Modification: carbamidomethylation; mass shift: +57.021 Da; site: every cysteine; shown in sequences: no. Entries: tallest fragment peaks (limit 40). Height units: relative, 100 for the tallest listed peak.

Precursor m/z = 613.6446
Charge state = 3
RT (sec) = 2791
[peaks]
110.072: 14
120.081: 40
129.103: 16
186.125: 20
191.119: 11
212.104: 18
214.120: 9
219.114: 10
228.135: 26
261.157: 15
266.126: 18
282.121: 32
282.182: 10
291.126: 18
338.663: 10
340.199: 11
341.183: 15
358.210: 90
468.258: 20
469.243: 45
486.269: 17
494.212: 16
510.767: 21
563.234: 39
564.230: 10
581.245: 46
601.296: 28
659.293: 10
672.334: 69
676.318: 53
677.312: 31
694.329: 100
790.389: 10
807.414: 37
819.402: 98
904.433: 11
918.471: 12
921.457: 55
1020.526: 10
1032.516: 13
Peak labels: y2 (261.157), y3 (358.210), y4 (486.269), y5 (601.296), y6 (672.334), y7 (819.402), y8 (918.471), y9 (1032.516), b2 (266.126), b4 (494.212), b5 (581.245), b5 2+ (291.126), b6 (694.329), b7 (807.414), b8 (921.457), b9 (1020.526), b9 2+ (510.767), y1-H2O (129.103), y3-H2O (340.199), y3-NH3 (341.183), y4-H2O (468.258), y4-NH3 (469.243), b5-H2O (563.234), b5-H2O 2+ (282.121), b6-H2O (676.318), b6-H2O 2+ (338.663), b7-NH3 (790.389), b8-NH3 (904.433), NV-CO internal (186.125), FA-CO internal (191.119), PN internal (212.104), NV internal (214.120), FA internal (219.114), LN internal (228.135), imm. H (110.072), imm. F (120.081)
First choice: HQNNSLLNVFADQPNK (prob. 0.99)
Mods: none
Chemical formula: C79H123N25O26
Error: +2.6 ppm
Share of listed intensity explained: 95%
Backbone bonds with an ion: 12 of 15
From protein: AMSH-like protease (STAMBPL1, Q96FJ0)
Protein positions: 217-232
Taxon: Homo sapiens
Neutral mass: 1837.912 Da
Order taken from the database: H1-Q2, N15-K16

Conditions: The specimen is from Homo sapiens. Fragmentation | HCD.